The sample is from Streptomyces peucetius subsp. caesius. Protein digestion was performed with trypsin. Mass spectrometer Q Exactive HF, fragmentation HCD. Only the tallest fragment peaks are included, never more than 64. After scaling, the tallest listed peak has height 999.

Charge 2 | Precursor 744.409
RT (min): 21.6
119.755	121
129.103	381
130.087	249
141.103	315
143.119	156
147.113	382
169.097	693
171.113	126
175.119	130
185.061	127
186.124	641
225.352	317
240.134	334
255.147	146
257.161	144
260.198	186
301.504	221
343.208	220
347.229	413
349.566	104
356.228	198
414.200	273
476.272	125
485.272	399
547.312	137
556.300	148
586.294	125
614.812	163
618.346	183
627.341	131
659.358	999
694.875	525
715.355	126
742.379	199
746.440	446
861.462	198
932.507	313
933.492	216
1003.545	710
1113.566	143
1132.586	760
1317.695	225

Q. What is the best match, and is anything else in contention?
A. VAK[Carbamidomethyl]EAADKAAESLK
Chance of being right: 90%
Other candidates: none

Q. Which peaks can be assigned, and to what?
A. 147.113 y(1); 260.198 y(2); 347.229 y(3); 476.272 y(4); 547.312 y(5); 618.346 y(6); 746.440 y(7); 861.462 y(8); 932.507 y(9); 1003.545 y(10); 1132.586 y(11); 1317.695 y(12); 659.358 y(12) 2+; 694.875 y(13) 2+; 171.113 b(2); 356.228 b(3); 485.272 b(4); 627.341 b(6); 742.379 b(7); 614.812 b(12) 2+; 129.103 y(1)-H2O; 130.087 y(1)-NH3; 143.119 a(2); 257.161 internal AK[Carbamidomethyl]

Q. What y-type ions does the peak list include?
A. y1, y2, y3, y4, y5, y6, y7, y8, y9, y10, y11, y12 and y13.

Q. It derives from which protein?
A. Large ribosomal subunit protein bL12 (rplL, A0ABY6I9Y2), residues 105 to 118.